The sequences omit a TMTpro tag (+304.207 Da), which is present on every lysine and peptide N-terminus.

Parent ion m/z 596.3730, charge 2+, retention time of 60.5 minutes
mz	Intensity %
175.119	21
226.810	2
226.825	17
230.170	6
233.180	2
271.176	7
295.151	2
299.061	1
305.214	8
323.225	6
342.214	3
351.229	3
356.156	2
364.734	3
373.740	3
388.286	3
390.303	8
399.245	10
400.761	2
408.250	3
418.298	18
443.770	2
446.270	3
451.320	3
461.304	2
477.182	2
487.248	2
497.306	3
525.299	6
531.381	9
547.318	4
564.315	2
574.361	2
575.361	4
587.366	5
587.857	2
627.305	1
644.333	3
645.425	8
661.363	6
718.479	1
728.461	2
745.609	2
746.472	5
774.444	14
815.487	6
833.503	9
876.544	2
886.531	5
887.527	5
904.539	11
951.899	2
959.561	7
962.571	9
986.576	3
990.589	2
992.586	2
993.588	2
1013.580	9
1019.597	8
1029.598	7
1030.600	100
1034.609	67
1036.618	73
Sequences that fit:
  ILNTSAIR 75%
  IINTSALR 25%
The I/L forms fit the peaks equally well.
Neutral mass: 1190.731 Da
Fragment assignments (top candidate): 175.119: y(1), 271.176: y(2)-NH3, 305.214: intact tag, 342.214: y(3)-NH3, 390.303: a(1), 418.298: b(1), 446.270: y(4), 531.381: b(2), 547.318: y(5), 587.366: precursor-H2O^2, 587.857: precursor-NH3^2, 644.333: y(6)-NH3, 645.425: b(3), 661.363: y(6), 718.479: a(4), 728.461: b(4)-H2O, 746.472: b(4), 774.444: y(7), 815.487: b(5)-H2O, 833.503: b(5), 876.544: a(6), 886.531: b(6)-H2O, 904.539: b(6)

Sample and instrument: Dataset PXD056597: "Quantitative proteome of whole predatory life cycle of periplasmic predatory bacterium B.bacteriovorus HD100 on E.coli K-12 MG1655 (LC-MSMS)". Sample from Bdellovibrio bacteriovorus HD100. The sample: strain: HD100 and K-12 MG1655; material: cell pellet; genotype: wild type; medium: Ca/HEPES buffer. enzyme=trypsin. Acquisition instrument: Orbitrap Fusion Lumos.